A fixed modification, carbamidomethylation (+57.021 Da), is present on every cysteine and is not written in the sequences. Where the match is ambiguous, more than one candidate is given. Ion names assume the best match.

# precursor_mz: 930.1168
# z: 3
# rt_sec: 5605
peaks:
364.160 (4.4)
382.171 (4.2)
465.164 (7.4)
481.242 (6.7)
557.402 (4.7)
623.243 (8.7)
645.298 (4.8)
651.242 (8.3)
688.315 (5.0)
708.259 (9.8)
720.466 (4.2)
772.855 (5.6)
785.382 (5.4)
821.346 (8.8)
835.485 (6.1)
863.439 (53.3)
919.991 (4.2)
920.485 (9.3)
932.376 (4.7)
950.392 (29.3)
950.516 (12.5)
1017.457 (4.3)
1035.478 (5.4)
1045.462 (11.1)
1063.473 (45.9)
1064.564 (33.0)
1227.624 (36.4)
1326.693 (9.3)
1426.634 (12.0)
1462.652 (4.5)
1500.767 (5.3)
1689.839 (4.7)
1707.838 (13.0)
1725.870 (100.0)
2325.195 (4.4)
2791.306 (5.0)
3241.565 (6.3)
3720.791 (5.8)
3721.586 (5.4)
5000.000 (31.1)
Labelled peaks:
  557.402 y5
  720.466 y6 +Y
  835.485 y7 +D
  950.516 y8 +D
  1064.564 y9 +N
  1227.624 y10 +Y
  1326.693 y11 +V
  1500.767 y13 +SS
  1725.870 y15 +PQ
  863.439 y15²⁺
  919.991 y16²⁺ +I
  465.164 b4
  651.242 b5 +W
  708.259 b6 +G
  821.346 b7 +I
  950.392 b8 +E
  1063.473 b9 +I
  1462.652 b13
  932.376 b8-H2O
  1045.462 b9-H2O
  623.243 a5
  1035.478 a9
Possible sequences:
- YDGEWGIEIPQSSVYNDDYALILK (confidence 0.99)
Modifications: none
Error: +0.2 ppm
Cleavages seen: 14 of 23
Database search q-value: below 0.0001
Protein: Calnexin (EDS130_LOCUS21653, A0A814RDM0)
Residues: 95-118
Neutral mass: 2787.329 Da

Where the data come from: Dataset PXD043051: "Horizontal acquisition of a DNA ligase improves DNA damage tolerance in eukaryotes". The sample originates from Adineta vaga. Recorded for this sample: material: whole animal soluble protein extract. Enzymatic digestion was performed using trypsin. Data acquired on timsTOF Pro.